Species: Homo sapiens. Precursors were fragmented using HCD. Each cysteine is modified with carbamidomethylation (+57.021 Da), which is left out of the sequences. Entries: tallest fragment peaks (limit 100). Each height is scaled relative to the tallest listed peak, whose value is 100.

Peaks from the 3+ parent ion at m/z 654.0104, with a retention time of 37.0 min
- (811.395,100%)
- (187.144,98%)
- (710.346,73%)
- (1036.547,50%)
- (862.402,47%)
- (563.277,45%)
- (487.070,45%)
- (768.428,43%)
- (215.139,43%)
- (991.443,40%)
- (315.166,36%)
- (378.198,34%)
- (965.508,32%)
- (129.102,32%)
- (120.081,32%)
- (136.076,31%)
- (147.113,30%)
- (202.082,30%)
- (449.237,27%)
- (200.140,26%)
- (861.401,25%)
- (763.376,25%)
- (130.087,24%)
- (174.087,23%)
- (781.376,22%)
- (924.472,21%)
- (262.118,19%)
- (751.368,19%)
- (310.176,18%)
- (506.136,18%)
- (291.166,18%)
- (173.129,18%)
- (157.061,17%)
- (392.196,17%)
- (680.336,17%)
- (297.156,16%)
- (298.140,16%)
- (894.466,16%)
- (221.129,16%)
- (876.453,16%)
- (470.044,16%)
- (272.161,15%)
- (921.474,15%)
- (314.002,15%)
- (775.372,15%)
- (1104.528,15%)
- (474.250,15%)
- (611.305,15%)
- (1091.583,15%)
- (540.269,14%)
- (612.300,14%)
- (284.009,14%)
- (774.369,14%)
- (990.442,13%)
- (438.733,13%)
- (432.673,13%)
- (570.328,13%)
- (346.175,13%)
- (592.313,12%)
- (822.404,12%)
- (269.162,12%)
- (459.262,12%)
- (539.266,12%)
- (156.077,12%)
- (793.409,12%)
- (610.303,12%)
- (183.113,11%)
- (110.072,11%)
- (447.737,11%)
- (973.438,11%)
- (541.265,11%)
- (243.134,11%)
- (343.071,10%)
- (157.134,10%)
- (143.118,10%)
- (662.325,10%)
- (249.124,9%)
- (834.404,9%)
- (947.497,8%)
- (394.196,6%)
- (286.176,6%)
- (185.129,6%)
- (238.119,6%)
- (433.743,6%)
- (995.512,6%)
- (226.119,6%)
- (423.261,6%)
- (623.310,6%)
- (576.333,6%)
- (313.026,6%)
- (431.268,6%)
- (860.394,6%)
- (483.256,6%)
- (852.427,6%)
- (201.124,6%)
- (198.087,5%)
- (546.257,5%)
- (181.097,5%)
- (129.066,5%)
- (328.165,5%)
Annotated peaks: {"y1": 147.113, "y3": 291.166, "y4": 378.198, "y5": 449.237, "y6": 563.277, "y7": 710.346, "y8": 811.395, "y9": 924.472, "y10": 995.512, "b2": 215.139, "b3": 286.176, "b6": 623.310, "b7": 680.336, "b8": 781.376, "b9": 894.466, "b9++": 447.737, "b10": 965.508, "b10++": 483.256, "b11": 1036.547, "y1-H2O": 129.102, "y1-NH3": 130.087, "y6-NH3": 546.257, "y16-H2O++": 793.409, "y19-NH3++": 921.474, "b7-H2O": 662.325, "b8-H2O": 763.376, "b9-H2O": 876.453, "b9-H2O++": 438.733, "b10-H2O": 947.497, "b10-H2O++": 474.250, "a2": 187.144, "internal-IA-CO": 157.134, "internal-IA": 185.129, "internal-TF-CO": 221.129, "internal-TF": 249.124, "internal-FN": 262.118, "internal-GTL": 272.161, "Imm-H": 110.072, "Imm-F": 120.081}
Likeliest peptide: TIAAHEGTLAAITFNASGSK
Match confidence: 99%
PTMs: none; Chemical formula: C85H138N24O29; Calculated monoisotopic mass: 1959.0062 Da; Precursor error: +1.6 ppm; Intensity explained: 51%; Bond coverage: 15 of 19; From protein: WD repeat domain phosphoinositide-interacting protein 1 (WIPI1, Q5MNZ9); Organism: Homo sapiens; Measured neutral mass: 1959.009 Da; Stretches of unproven order: T1-I2, A4-E6, G18-S19